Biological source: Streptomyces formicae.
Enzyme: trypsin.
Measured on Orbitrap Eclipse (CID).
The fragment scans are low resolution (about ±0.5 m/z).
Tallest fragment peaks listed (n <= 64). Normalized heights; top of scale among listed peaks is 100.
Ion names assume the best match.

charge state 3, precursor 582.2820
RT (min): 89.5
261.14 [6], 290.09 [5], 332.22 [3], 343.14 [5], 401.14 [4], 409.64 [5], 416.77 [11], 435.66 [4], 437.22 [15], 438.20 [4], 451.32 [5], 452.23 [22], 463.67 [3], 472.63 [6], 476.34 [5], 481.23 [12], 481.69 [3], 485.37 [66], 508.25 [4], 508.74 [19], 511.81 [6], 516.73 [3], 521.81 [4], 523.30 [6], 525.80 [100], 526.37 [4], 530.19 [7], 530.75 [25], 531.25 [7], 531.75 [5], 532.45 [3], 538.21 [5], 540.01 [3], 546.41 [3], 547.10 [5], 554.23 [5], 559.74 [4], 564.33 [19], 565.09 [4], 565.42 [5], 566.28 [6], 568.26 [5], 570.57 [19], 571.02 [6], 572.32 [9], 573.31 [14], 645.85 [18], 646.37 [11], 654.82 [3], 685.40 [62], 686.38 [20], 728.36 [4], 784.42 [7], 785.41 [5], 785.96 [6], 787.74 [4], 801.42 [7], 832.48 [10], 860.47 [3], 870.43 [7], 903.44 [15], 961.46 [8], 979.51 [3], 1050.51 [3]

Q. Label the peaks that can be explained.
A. y2 = 290.09; y3 = 437.22; y5 2+ = 343.14; y6 = 784.42; b2 = 523.30; b4 = 801.42; b5 = 961.46; b5 2+ = 481.23; b8 2+ = 654.82; b9 2+ = 728.36; b10 2+ = 785.96; y4-H2O = 566.28; b7-H2O 2+ = 572.32; b8-H2O 2+ = 645.85; y10 2+ or y5 = 685.40; y3 13C = 438.20

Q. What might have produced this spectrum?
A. (+304.21)-AFYDC(+57.02)VTFFDR
Probability correct: 0.99